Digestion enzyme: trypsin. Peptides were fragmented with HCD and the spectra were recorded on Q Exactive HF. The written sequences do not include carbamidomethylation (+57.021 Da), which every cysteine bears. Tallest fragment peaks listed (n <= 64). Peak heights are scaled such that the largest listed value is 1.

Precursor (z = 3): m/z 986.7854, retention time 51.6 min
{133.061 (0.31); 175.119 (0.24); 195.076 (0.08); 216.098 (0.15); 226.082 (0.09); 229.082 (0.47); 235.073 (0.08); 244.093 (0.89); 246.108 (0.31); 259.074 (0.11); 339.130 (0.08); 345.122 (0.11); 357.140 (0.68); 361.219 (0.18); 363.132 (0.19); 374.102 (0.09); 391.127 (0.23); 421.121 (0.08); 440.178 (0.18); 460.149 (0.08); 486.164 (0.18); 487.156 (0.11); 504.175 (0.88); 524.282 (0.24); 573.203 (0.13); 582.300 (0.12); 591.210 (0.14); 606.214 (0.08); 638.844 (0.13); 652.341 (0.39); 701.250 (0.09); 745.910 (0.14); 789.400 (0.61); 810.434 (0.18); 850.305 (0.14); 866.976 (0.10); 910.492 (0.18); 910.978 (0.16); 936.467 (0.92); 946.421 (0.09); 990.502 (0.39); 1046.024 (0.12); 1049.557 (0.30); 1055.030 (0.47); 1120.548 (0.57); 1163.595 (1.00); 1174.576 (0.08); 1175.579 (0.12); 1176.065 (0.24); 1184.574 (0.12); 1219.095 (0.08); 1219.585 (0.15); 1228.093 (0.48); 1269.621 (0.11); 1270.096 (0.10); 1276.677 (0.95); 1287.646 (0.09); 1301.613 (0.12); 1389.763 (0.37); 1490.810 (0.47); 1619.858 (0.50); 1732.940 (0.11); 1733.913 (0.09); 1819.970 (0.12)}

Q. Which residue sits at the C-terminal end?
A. Residue: arginine (R).

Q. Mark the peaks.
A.
- 175.119: y1 +R
- 361.219: y3 +SV
- 524.282: y4 +Y
- 652.341: y5 +Q
- 789.400: y6 +H
- 936.467: y7 +F
- 1049.557: y8 +I
- 1163.595: y9 +N
- 582.300: y9++
- 1276.677: y10 +I
- 638.844: y10++
- 1389.763: y11 +I
- 1490.810: y12 +T
- 745.910: y12++
- 1619.858: y13 +E
- 810.434: y13++
- 1732.940: y14 +I
- 866.976: y14++
- 1819.970: y15 +S
- 910.492: y15++
- 990.502: y16++ +C
- 1055.030: y17++ +E
- 1120.548: y18++ +M
- 1184.574: y19++ +Q
- 1228.093: y20++ +S
- 1301.613: y21++ +M[Oxidation]
- 229.082: b2 +[Acetyl]-AD
- 357.140: b3 +Q
- 504.175: b4 +M[Oxidation]
- 591.210: b5 +S
- 850.305: b7 +QM
- 1046.024: y17-H2O++
- 1175.579: y19-H2O++
- 1176.065: y19-NH3++
- 1219.095: y20-H2O++
- 1219.585: y20-NH3++
- 339.130: b3-H2O
- 440.178: b4-CH4SO
- 486.164: b4-H2O
- 573.203: b5-H2O
- 701.250: b6-H2O
- 216.098: SQ internal
- 235.073: M[Oxidation]S internal
- 244.093: DQ internal
- 345.122: QM[Oxidation]S-H2O internal
- 363.132: QM[Oxidation]S internal
- 391.127: DQM[Oxidation] internal
- 421.121: MEC internal

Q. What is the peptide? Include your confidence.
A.
* [Acetyl]-ADQM[Oxidation]SQMECSIETIINIFHQYSVR (99%)